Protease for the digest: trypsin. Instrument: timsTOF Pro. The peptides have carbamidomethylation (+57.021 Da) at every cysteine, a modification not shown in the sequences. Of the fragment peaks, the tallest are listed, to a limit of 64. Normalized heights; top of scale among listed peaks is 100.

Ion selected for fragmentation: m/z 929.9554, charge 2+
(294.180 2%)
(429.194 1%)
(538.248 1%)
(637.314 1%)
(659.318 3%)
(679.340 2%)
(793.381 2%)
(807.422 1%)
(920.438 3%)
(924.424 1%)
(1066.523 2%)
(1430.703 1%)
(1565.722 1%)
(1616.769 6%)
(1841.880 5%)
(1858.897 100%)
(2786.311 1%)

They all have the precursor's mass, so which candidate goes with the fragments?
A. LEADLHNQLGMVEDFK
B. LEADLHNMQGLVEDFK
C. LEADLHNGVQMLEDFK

Option B, LEADLHNMQGLVEDFK. Matched ions (b and y): 11 for A, 13 for B and 10 for C.

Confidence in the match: secure, 99%
Peak assignments:
parent+: 1858.897
y14+: 1616.769
y11++: 659.318
y2+: 294.180
b7+: 793.381
y9+: 1066.523
b6+: 679.340
y5+: 637.314
y7+: 807.422
y12+: 1430.703
b4+: 429.194
b14+: 1565.722
y4+: 538.248
b8+: 924.424